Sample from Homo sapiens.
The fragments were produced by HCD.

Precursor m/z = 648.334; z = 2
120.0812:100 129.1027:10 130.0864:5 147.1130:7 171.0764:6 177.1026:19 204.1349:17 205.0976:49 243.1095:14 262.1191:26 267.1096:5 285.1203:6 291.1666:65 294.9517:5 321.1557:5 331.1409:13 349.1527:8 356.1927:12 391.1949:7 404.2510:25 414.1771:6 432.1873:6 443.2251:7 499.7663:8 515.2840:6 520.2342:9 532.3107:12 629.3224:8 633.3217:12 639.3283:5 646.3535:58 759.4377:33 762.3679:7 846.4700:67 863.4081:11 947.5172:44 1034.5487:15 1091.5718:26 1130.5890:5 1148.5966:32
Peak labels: imm F (120.08); y8 (846.47); y3 (291.17); y6 (646.35); b2 (205.10); y9 (947.52); y7 (759.44); y12 (1148.60); y11 (1091.57); b3 (262.12); y4 (404.25); a2 (177.10); y2 (204.13); y10 (1034.55); internal-NQ (243.11); b4-H2O (331.14); y5 (532.31); internal-INQ (356.19); y1-H2O (129.10); y6-NH3 (629.32); b4 (349.15); y1 (147.11); internal-SINQ (443.23); b5-H2O (432.19); y5-NH3 (515.28); a4 (321.16); y12-H2O (1130.59); y1-NH3 (130.09); precursor-H2O^2+ (639.33)
Best candidate: FGGSTSINQISGK - 99%
Elemental formula: C55H90N16O20 | Theoretical neutral mass: 1294.6517 Da | Intensity explained: 89% | Backbone bonds with an ion: 12 of 12 | Source protein: Oxysterol-binding protein-related protein 5 (OSBPL5, Q9H0X9) | Position in protein: 576-588 | Species: Homo sapiens | Measured neutral mass: 1294.653 Da